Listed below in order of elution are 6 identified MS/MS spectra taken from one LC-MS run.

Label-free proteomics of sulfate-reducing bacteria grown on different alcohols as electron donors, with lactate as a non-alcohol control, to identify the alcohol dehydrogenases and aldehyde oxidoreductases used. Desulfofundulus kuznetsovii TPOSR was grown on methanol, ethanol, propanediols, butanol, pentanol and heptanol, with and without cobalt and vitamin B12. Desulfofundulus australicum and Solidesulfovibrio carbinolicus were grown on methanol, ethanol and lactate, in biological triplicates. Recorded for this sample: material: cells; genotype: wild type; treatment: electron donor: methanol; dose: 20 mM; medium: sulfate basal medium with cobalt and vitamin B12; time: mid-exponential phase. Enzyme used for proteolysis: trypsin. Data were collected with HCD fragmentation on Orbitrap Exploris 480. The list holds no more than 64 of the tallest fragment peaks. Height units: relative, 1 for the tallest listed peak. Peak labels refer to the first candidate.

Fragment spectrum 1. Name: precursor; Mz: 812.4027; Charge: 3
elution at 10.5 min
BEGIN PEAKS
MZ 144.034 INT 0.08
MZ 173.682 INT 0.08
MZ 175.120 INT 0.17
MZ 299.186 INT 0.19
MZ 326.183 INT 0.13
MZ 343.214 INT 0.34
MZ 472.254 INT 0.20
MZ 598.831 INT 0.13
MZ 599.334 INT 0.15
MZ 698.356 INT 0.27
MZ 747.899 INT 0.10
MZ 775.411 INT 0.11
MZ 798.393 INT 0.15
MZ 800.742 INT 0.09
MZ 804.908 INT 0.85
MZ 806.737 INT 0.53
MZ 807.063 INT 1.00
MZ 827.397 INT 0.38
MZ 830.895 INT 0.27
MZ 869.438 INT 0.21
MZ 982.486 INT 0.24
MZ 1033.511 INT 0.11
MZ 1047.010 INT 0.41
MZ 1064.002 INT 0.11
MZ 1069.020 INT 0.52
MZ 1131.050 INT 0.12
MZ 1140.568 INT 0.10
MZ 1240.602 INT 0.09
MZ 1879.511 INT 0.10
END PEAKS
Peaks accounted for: 175.120 = y1, 299.186 = b3, 326.183 = y3-NH3, 343.214 = y3, 472.254 = y4, 598.831 = b10^2, 599.334 = b10^2 iso1, 698.356 = y6, 804.908 = b14^2, 806.737 = parent-NH3^3, 827.397 = y7, 830.895 = y14^2, 869.438 = b15^2, 982.486 = b17^2, 1047.010 = b18^2, 1069.020 = y18^2, 1131.050 = b20^2
What it could be:
1) AARPHLEHQRPAEDEPEEPAR, probability 0.90
PTMs: none
Monoisotopic mass: 2434.1738 Da
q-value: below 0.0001
From protein: Yip1 domain-containing protein (C3Y92_18430, A0A4P6HQN7)
Measured neutral mass: 2434.186 Da

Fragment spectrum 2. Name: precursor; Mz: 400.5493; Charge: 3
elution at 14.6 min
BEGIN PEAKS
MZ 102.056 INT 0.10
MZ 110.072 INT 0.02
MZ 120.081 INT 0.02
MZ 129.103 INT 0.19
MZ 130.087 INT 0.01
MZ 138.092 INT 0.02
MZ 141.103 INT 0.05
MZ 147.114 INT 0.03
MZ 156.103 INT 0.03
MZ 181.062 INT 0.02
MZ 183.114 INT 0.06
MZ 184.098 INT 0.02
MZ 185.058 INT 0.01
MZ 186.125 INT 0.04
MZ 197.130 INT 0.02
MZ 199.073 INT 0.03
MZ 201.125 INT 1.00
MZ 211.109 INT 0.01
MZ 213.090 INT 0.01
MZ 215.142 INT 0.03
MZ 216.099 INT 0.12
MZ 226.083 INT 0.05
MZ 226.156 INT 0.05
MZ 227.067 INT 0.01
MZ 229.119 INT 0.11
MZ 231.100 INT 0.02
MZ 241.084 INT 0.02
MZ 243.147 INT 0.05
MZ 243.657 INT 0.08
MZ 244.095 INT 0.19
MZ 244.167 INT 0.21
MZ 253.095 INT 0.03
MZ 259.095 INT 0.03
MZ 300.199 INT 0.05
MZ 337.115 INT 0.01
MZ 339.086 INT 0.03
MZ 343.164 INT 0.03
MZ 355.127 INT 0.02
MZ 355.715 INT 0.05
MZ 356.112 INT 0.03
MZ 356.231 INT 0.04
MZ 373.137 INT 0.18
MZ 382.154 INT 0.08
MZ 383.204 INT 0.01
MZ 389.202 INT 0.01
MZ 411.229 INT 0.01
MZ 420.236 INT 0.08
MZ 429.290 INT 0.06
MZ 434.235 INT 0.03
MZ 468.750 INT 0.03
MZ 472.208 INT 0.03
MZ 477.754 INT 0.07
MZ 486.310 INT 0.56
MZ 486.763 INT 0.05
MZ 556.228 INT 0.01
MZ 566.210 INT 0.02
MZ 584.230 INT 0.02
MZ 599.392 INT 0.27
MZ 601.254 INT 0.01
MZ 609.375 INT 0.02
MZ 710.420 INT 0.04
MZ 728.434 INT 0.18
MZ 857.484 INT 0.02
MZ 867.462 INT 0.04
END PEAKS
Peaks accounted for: 102.056 = imm(E), 129.103 = y1-H2O, 130.087 = y1-NH3, 147.114 = y1, 186.125 = internal GK, 201.125 = a2, 211.109 = b2-H2O, 215.142 = y4^2, 216.099 = internal NE-CO, 226.083 = internal NE-H2O, 226.156 = y2-H2O, 229.119 = b2, 231.100 = internal EE-CO, 241.084 = internal EE-H2O, 243.147 = internal GGK, 243.657 = y5^2, 244.095 = internal NE, 244.167 = y2, 259.095 = internal EE, 300.199 = y6^2, 343.164 = b3, 355.127 = internal NEE-H2O, 355.715 = y7-H2O^2, 356.231 = internal IGGK, 373.137 = internal NEE, 420.236 = y8-H2O^2, 429.290 = y4, 472.208 = b4, 477.754 = y9-NH3^2, 486.310 = y5, 584.230 = b5-NH3, 599.392 = y6, 601.254 = b5, 710.420 = y7-H2O, 728.434 = y7, 857.484 = y8
What it could be:
1) DLNEEIGGKPK, probability 0.99
PTMs: none
Monoisotopic mass: 1198.6194 Da
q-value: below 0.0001
From protein: Iron-sulfur cluster carrier protein (C3Y92_04265, A0A4P6HIV9)
Measured neutral mass: 1198.626 Da

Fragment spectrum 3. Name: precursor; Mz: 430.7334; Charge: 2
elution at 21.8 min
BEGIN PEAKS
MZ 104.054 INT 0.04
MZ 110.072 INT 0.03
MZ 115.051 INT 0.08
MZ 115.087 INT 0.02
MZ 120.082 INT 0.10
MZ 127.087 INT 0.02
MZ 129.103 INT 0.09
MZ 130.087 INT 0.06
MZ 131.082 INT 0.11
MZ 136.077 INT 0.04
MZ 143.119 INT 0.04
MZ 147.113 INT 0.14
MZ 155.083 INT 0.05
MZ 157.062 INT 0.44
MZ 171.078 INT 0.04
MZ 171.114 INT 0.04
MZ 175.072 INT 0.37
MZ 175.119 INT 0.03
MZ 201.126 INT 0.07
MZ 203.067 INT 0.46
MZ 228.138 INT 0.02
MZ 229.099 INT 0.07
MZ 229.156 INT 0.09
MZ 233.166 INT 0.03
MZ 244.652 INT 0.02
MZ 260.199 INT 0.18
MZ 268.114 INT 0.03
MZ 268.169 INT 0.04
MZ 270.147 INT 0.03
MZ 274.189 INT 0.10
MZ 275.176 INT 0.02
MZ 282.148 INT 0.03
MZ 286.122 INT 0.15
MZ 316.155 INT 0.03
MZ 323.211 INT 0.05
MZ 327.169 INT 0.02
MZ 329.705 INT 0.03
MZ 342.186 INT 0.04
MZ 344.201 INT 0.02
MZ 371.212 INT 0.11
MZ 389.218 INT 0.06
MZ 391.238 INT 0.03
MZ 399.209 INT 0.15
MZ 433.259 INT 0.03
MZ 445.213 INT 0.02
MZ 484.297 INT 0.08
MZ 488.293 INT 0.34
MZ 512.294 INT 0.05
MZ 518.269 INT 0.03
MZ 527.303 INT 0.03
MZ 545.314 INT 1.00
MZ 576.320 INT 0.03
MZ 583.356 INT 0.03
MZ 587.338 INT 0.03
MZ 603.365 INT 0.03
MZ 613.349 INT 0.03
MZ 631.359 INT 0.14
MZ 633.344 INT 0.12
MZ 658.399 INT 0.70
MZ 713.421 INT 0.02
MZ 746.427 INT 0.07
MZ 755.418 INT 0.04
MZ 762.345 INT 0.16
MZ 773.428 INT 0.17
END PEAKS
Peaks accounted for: 104.054 = imm(M), 127.087 = internal GP-CO, 129.103 = y1-H2O, 130.087 = y1-NH3, 143.119 = internal LG-CO, 147.113 = y1, 155.083 = internal GP, 171.114 = internal LG, 175.072 = a2, 203.067 = b2, 244.652 = y4^2, 260.199 = y2, 268.169 = internal LGP, 286.122 = internal GPM, 316.155 = b3, 329.705 = y6^2, 342.186 = internal PML, 391.238 = y3, 399.209 = internal LGPM, 488.293 = y4, 545.314 = y5, 658.399 = y6, 755.418 = y7-H2O, 773.428 = y7
What it could be:
1) SDLGPMLK, probability 0.99
PTMs: none
Monoisotopic mass: 859.4473 Da
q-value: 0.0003
From protein: Lipoprotein (C3Y92_02590, A0A4P6HIH3)
Measured neutral mass: 859.452 Da

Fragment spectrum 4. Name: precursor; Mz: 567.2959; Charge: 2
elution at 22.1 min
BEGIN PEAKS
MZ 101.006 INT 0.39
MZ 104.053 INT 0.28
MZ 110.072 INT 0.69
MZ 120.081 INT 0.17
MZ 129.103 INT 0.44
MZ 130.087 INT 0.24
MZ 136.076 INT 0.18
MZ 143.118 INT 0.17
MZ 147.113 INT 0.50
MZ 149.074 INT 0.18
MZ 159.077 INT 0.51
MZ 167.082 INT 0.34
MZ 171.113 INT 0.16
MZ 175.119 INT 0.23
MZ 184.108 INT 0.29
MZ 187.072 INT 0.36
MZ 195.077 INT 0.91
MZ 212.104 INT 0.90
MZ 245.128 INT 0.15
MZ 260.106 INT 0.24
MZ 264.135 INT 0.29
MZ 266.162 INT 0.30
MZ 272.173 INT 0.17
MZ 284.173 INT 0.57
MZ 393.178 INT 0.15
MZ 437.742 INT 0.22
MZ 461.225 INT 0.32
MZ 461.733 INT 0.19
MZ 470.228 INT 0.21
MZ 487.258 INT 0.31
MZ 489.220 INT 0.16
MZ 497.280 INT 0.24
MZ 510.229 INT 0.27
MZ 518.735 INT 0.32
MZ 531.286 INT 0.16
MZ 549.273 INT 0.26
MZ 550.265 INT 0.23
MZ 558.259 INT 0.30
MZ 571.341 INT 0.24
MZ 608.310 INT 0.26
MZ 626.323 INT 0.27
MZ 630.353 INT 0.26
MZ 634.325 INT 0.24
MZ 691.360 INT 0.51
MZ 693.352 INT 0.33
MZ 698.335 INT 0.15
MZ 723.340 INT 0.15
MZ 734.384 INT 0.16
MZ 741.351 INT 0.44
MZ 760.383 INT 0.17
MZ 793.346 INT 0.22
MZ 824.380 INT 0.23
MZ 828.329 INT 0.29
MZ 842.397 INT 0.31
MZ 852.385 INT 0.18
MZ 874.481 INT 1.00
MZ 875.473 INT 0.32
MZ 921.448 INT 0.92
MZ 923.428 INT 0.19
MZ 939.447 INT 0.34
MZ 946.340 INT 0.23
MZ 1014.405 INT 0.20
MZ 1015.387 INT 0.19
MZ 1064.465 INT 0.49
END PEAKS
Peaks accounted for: 104.053 = imm(M), 120.081 = imm(F), 175.119 = y1, 260.106 = b2, 437.742 = y8^2, 531.286 = y5, 630.353 = y6, 874.481 = y8
What it could be:
1) MQPFVSAPTR, probability 0.90
PTMs: none
Monoisotopic mass: 1132.5699 Da
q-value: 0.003
From protein: SiaC family regulatory phosphoprotein domain-containing protein (C3Y92_07500, A0A4P6I060)
Measured neutral mass: 1132.577 Da

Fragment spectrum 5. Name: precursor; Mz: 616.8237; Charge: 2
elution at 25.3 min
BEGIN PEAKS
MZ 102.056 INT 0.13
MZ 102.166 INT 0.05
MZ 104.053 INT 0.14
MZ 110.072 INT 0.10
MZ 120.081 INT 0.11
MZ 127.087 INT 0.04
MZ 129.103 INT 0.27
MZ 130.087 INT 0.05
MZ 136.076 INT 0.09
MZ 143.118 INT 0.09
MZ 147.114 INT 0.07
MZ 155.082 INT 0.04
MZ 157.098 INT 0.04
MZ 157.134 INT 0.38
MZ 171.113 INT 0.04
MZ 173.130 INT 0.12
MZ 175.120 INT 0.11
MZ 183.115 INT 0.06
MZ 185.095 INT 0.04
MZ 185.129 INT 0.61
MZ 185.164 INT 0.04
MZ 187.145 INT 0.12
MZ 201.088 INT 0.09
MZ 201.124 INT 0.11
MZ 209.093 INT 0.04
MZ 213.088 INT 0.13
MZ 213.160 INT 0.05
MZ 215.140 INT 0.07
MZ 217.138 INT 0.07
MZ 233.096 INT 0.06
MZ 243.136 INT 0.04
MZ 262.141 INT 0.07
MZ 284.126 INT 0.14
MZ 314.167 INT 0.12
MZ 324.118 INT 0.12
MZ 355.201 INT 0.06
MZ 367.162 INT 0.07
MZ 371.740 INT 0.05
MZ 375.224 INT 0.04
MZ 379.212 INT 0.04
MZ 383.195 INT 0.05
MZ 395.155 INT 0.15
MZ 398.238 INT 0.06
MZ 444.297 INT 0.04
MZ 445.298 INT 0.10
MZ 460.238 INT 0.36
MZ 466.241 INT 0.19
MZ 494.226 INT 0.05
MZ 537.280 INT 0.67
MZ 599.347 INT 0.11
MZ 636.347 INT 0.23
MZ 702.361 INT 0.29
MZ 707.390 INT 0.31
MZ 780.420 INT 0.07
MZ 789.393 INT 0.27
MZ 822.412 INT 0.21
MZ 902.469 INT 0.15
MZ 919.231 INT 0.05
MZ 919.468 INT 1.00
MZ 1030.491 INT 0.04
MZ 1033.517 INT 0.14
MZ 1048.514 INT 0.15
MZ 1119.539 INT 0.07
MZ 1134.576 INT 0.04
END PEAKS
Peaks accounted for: 102.056 = imm(E), 120.081 = imm(F), 143.118 = internal AV-CO, 157.134 = a2, 171.113 = internal AV, 175.120 = y1, 185.129 = b2, 201.088 = internal AE, 213.088 = internal PD, 284.126 = internal PDA, 314.167 = b3, 379.212 = y3, 383.195 = internal PDAV, 460.238 = y9^2, 466.241 = y4, 537.280 = y5, 636.347 = y6, 707.390 = y7, 822.412 = y8, 919.468 = y9, 1030.491 = y10-H2O, 1048.514 = y10, 1119.539 = y11
What it could be:
1) LAEPDAVASGFR, probability 0.99
PTMs: none
Monoisotopic mass: 1231.6197 Da
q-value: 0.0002
From protein: histidine kinase (C3Y92_01945, A0A4P6HLW8)
Measured neutral mass: 1231.633 Da

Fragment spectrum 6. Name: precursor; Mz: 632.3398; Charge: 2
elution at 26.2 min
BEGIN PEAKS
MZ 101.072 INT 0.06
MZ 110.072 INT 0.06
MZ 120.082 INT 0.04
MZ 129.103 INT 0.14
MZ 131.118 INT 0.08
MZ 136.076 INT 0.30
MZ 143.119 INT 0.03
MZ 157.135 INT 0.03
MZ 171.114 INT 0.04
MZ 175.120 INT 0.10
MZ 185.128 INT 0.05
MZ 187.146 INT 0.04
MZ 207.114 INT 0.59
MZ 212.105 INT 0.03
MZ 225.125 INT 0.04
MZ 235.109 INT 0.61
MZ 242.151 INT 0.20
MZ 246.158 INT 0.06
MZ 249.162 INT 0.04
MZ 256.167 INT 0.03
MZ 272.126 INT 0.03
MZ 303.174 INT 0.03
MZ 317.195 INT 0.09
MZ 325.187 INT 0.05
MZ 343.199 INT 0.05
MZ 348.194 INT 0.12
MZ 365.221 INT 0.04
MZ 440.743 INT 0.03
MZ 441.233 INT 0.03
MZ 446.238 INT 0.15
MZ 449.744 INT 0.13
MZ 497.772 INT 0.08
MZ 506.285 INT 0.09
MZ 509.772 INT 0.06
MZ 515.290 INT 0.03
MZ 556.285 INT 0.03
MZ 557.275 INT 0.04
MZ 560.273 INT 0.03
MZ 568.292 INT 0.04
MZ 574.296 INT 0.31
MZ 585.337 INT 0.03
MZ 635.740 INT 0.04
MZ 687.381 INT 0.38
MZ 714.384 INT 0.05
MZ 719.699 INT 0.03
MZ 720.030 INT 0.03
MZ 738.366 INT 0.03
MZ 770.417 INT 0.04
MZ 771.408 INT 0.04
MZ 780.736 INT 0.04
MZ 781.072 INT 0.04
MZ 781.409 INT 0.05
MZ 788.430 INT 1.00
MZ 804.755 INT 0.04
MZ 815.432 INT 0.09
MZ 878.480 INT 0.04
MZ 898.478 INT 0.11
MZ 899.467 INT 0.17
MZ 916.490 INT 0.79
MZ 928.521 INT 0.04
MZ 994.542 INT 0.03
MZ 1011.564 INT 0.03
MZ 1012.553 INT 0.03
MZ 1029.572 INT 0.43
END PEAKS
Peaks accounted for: 101.072 = imm(Q), 136.076 = imm(Y), 175.120 = y1, 207.114 = a2, 235.109 = b2, 242.151 = internal LQ, 246.158 = y2, 272.126 = internal EAA, 317.195 = y3, 325.187 = internal LQT-H2O, 343.199 = internal LQT, 348.194 = b3, 446.238 = y4, 449.744 = y8-H2O^2, 506.285 = y9-H2O^2, 515.290 = y9^2, 556.285 = y5-H2O, 557.275 = y5-NH3, 560.273 = b5-NH3, 574.296 = y5, 687.381 = y6, 770.417 = y7-H2O, 771.408 = y7-NH3, 788.430 = y7, 898.478 = y8-H2O, 899.467 = y8-NH3, 916.490 = y8, 1011.564 = y9-H2O, 1012.553 = y9-NH3, 1029.572 = y9
What it could be:
1) AYLQTLQEAAR, probability 0.99
PTMs: none
Monoisotopic mass: 1262.6619 Da
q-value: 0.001
From protein: Periplasmic chaperone PpiD (C3Y92_03140, A0A4P6HMG5)
Measured neutral mass: 1262.665 Da